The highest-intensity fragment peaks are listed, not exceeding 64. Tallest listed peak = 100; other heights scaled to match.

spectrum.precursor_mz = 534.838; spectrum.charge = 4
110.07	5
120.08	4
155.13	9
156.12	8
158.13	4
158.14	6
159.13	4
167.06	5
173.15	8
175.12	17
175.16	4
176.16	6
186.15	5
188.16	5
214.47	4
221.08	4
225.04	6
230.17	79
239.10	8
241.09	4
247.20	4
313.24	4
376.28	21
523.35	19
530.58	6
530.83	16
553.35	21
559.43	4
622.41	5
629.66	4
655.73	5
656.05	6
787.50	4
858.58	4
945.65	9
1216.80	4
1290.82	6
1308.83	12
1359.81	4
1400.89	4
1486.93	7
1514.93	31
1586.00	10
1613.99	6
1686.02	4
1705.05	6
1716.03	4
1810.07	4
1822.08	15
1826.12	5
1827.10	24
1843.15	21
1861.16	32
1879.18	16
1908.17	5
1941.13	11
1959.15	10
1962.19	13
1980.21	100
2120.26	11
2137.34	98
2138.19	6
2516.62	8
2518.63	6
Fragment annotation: 376.28 = y1, 523.35 = y2, 622.41 = y3, 1216.80 = b6, 1400.89 = b8, 1514.93 = b9, 1613.99 = b10, 559.43 = a1, 1486.93 = a9, 1586.00 = a10, 530.58 = precursor-NH3⁴⁺, 120.08 = immonium F, 230.17 = intact tag
Best match: (+229.16)-K(+229.16)GGTK(+229.16)GPSNVFK(+229.16) (90%)
Molecular formula: C86[13C]16H170N20[15N]4O24
Calculated monoisotopic mass: 2135.3238 Da
Matched intensity: 25%
Taxon: Homo sapiens
Neutral mass: 2135.323 Da
Stretches of unproven order: K1-G6, P7-S8

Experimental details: The sample was taken from Homo sapiens. Conditions of this sample: strain: iPSC line with NKX2-1 GFP and SFTPC tdTomato reporters; material: iPSC-derived alveolar epithelial type 2 cells; genotype: doxycycline-inducible KRAS G12D in AAVS1; extract: phosphopeptide enrichment; tmt mix: doxycycline vs vehicle. The protease used was trypsin. Tandem mass spectra were obtained on Q Exactive HF-X. Fragment m/z values are singly charged equivalents where a charge could be assigned, and as recorded otherwise.